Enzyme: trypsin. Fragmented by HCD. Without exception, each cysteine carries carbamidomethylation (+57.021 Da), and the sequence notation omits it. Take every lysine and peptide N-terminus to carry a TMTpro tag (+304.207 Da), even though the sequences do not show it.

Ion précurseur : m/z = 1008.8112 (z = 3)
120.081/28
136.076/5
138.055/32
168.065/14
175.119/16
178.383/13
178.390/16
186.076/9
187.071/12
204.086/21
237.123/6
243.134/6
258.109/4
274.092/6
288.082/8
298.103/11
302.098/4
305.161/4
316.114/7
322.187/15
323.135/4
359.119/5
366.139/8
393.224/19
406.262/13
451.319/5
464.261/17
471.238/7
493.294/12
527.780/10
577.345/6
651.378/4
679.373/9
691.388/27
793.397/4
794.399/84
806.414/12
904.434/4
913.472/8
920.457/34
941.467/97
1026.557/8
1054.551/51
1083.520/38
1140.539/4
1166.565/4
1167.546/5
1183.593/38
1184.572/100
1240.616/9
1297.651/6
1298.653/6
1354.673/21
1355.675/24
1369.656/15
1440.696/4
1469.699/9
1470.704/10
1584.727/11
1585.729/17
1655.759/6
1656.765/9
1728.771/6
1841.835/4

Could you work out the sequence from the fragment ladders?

Neutral mass 3023.412 Da (precursor m/z 1008.8112, 3+).

Stepping through the y ions from the C-terminus, beginning from water plus a proton (19.018):
y1 175.119: +156.101 = R
y2 322.187: +147.068 = F
y3 393.224: +71.037 = A
y4 464.261: +71.037 = A
y5 577.345: +113.084 = L/I
y6 691.388: +114.043 = N
y7 806.414: +115.026 = D
y8 920.457: +114.043 = N
y9 1083.520: +163.063 = Y
y10 1184.572: +101.052 = T
y11 1297.651: +113.079 = L/I
y12 1354.673: +57.022 = G
y13 1469.699: +115.026 = D
y14 1584.727: +115.028 = D
y15 1655.759: +71.032 = A
y(n) 1841.835: +186.076 = maybe W, or A + D, or E + G; order not shown
How far from the last y ion to MH+? 1182.58 = a gap, left open

The b series goes from the N-terminus, and its starting value is a proton (1.007):
b1 406.262: +405.255 = T with the terminal +304.21
b2 493.294: +87.032 = S
b3 679.373: +186.079 = W
b4 794.399: +115.026 = D
b5 941.467: +147.068 = F
b6 1054.551: +113.084 = L/I
b7 1183.593: +129.042 = E
b8 1240.616: +57.023 = G
b9 1369.656: +129.040 = E
b10 1440.696: +71.040 = A

The peptide in the match is TSWDFIEGEADDGITYNDNLAAFR, at 3023.411 Da by calculation. Note that the steps do not separate L from I.

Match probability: 99%
Labelled peaks:
  120.08 immonium F
  136.08 immonium Y
  175.12 y1+
  187.07 int. EG
  243.13 int. IE
  258.11 int. GEA
  288.08 int. DDG
  298.10 int. EGE-H2O
  302.10 int. ADD
  305.16 y2-NH3+
  316.11 int. EGE
  322.19 y2+
  359.12 int. ADDG
  393.22 y3+
  406.26 b1+
  464.26 y4+
  493.29 b2+
  577.35 y5+
  651.38 a3+
  679.37 b3+
  691.39 y6+
  794.40 b4+
  806.41 y7+
  913.47 a5+
  920.46 y8+
  941.47 b5+
  1026.56 a6+
  1054.55 b6+
  1083.52 y9+
  1166.57 y10-H2O+
  1167.55 y10-NH3+
  1183.59 b7+
  1184.57 y10+
  1240.62 b8+
  1297.65 y11+
  1298.65 y11+ isotope
  1354.67 y12+
  1355.68 y12+ isotope
  1369.66 b9+
  1440.70 b10+
  1469.70 y13+
  1470.70 y13+ isotope
  1584.73 y14+
  1585.73 y14+ isotope
  1655.76 y15+
  1656.77 y15+ isotope
  1841.84 y17+